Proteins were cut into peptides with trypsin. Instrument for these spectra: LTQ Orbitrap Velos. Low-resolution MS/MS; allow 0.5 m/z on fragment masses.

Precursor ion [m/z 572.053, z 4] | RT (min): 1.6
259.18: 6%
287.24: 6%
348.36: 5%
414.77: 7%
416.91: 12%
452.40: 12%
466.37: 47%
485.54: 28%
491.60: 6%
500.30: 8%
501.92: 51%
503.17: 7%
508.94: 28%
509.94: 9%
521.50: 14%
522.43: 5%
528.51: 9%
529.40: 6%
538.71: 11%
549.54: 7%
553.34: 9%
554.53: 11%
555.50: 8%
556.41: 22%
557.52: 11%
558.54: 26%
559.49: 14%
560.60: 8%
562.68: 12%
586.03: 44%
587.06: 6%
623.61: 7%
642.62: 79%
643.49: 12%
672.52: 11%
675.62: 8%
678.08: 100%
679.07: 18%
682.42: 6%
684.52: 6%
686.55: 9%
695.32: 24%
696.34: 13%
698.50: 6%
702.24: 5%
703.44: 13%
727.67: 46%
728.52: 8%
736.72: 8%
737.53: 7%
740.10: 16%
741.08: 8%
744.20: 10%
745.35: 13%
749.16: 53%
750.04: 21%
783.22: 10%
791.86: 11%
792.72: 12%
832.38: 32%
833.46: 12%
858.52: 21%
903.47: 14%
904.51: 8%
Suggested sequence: [Delta:H(2)C(2)]-SELEAFEVALENVRPTVEVK [0.75] / something else [0.25]
Peak identities:
414.77,y7++
466.37,b8++
485.54,y13+++ or b4
501.92,b9++
521.50,y9++
549.54,b10-H2O++
556.41,b5
558.54,b10++
586.03,y10++
642.62,y11++
672.52,y6
678.08,y12++
703.44,b6
727.67,y13++
832.38,b7
833.46,b7 isotope